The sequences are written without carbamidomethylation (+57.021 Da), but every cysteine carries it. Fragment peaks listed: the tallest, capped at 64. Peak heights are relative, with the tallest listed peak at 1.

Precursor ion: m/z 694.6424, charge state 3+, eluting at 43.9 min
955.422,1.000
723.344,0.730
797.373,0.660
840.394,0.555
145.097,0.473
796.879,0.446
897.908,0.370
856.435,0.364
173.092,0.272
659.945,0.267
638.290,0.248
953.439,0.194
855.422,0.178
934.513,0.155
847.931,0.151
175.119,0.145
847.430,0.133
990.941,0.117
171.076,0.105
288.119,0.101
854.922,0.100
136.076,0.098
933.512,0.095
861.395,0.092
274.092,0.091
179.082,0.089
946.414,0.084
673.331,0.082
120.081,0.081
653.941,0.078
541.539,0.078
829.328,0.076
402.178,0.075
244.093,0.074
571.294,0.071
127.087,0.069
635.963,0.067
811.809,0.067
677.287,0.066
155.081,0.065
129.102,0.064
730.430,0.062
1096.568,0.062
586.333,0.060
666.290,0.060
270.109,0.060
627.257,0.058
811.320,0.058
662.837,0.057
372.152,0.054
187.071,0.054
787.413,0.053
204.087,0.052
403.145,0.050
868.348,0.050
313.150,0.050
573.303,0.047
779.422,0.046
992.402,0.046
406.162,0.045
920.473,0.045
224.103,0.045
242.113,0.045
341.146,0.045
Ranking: {"TADDSFGICQEERPETAR": "99%"}
Monoisotopic mass: 2080.9120 Da
Share of listed intensity explained: 52%
Organism: Homo sapiens
Fragment assignments:
  120.081 immonium F
  145.097 a2
  155.081 b2-H2O
  173.092 b2
  175.119 y1
  187.071 internal-AD
  270.109 b3-H2O
  288.119 b3
  402.178 internal-ICQ
  403.145 b4
  573.303 y5
  638.290 y10²⁺
  723.344 y12²⁺
  796.879 y13²⁺
  840.394 y14²⁺
  897.908 y15²⁺
  946.414 y16-H2O²⁺
  955.422 y16²⁺
  990.941 y17²⁺

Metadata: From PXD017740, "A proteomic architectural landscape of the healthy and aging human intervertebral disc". The sample originates from Homo sapiens. Sample conditions: material: intervertebral disc; extract: 4M guanidine hydrochloride extract, tryptic peptides; fraction: high pH reversed-phase fraction 2. Proteolytic enzyme: trypsin. The instrument was Orbitrap Fusion Lumos, and the fragmentation method was HCD.